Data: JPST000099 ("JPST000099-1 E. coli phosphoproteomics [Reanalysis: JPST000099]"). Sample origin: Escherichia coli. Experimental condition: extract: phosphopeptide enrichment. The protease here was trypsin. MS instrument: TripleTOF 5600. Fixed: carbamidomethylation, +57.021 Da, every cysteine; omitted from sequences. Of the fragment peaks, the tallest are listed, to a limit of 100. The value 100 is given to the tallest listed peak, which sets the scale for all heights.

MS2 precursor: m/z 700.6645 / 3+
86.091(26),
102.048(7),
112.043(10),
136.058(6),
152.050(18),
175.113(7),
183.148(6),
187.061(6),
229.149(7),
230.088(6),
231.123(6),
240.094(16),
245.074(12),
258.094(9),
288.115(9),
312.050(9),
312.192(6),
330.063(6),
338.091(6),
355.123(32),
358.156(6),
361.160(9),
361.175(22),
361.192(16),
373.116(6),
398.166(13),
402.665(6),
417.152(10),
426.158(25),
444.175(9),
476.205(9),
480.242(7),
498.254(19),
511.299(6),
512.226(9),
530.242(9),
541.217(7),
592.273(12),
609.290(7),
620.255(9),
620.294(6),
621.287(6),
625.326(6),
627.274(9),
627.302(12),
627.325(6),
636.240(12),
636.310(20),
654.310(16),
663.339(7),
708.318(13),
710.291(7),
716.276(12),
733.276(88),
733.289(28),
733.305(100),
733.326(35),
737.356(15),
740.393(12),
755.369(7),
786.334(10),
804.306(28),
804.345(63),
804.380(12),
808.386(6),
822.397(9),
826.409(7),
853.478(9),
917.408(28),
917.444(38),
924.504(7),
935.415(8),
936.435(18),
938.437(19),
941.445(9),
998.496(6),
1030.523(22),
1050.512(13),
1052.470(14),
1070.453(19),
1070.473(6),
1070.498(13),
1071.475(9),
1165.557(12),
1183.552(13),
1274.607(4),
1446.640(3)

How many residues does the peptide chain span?
The peptide is 19 residues long.

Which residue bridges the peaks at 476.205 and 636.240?
It works out to 160.035, which fits cysteine (C) with carbamidomethylation (residue mass 160.031).

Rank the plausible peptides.
  EQDAPITADQ[Deamidated]LLAPCDGER - 90%
  EQDAPITADQLLAPCDGER as its M+1 isotope - 5%
A deamidated peptide is hard to tell from a heavier isotope of the unmodified one.

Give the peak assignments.
mz,ion
804.345,y7
355.123,b3-H2O
917.408,y8
733.289,y6
426.158,b4-H2O
636.310,b6-H2O
498.254,internal PITAD
240.094,b2-H2O
654.310,b6
737.356,b7-H2O
1052.470,b10-H2O
1183.552,b11
1165.557,b11-H2O
627.302,internal PITADQ[Deamidated]
636.240,y5
716.276,y6-NH3
786.334,y7-H2O
444.175,b4
476.205,y4
541.217,b5
755.369,b7
826.409,b8
312.192,internal PIT
808.386,b8-H2O
373.116,internal PCD
402.665,y7++
1070.473,b10
1446.640,y13

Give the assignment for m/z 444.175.
The peak at m/z 444.175 belongs to b4, i.e. the first 4 residues (EQDA), charge 1+.

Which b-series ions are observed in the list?
b4, b5, b6, b7, b8, b10 and b11.

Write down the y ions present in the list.
y4, y5, y6, y7, y8 and y13.